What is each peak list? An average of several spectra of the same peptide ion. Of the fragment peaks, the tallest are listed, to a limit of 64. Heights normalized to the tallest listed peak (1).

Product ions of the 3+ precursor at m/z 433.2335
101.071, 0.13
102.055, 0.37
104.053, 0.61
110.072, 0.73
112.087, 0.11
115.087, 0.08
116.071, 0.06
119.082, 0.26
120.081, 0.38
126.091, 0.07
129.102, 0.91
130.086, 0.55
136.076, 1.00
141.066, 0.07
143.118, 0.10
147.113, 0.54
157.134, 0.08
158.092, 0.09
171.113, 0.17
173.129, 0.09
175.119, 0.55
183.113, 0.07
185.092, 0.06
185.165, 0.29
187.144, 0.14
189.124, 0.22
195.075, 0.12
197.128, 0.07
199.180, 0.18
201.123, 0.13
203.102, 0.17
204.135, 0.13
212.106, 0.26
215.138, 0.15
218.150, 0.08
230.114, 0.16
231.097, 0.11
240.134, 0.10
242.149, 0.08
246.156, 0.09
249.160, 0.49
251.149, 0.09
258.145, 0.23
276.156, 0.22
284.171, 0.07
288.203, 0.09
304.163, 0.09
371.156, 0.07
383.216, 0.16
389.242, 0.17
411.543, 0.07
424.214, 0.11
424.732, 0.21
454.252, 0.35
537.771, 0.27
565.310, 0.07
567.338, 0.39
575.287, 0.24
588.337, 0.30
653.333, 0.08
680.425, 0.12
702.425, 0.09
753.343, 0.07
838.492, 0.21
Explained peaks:
  101.071 imm. Q
  102.055 imm. E
  110.072 imm. H
  112.087 imm. R-17
  158.092 y1-17
  175.119 y1
  212.106 b2-18
  230.114 b2
  246.156 y2
  284.171 y5^2
  383.216 y3
  454.252 y4
  567.338 y5
  680.425 y6
  838.492 y8
First choice: TQTESAILAHAR
Match probability: 0.99
Chemical formula: C54H92N18O19
Theoretical neutral mass: 1296.6786 Da
Share of listed intensity explained: 27%
Order taken from the database: T1-Q2, T3-E4, S5-A6

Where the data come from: The sample was sourced from Escherichia coli. Fragmentation was carried out by HCD.